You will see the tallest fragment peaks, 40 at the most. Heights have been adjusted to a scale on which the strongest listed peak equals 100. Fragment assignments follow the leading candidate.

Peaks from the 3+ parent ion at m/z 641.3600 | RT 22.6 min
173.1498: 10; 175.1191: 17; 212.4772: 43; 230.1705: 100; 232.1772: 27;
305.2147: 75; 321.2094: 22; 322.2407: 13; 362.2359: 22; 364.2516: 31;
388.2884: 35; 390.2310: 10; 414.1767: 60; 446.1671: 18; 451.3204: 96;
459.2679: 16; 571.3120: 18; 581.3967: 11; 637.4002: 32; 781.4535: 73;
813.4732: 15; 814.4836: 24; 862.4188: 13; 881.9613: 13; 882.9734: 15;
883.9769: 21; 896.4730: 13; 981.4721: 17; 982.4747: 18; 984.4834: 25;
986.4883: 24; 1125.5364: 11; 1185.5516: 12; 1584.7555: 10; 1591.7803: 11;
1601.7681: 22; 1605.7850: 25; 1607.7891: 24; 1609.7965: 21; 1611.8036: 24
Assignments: [(451.3204, "y1"), (637.4002, "y2"), (781.4535, "y4"), (896.4730, "y5"), (1185.5516, "y7"), (571.3120, "b4^2"), (446.1671, "int. DGSW"), (305.2147, "whole tag")]
Best match: [TMTpro]-K[TMTpro]C[Carbamidomethyl]EDGSWK[TMTpro]
Conf.: almost certain, 99%
Modifications: a TMTpro tag on the N-terminus, a TMTpro tag on K1, carbamidomethylation on C2 and a TMTpro tag on K8 | Formula: C66[13C]21H139N15[15N]6O24S | Calculated mass: 1921.0549 Da | Precursor error: +1.7 ppm | Explained intensity: 31% | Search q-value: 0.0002 | Protein's organism: Rattus norvegicus | Observed mass: 1921.058 Da | Stretches of unproven order: C2-E3, G5-S6

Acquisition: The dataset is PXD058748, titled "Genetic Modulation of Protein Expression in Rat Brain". This one is from Rattus norvegicus. The sample: material: whole brain. The peptides come from proteins digested with trypsin. Instrument and fragmentation method: Orbitrap Fusion, HCD.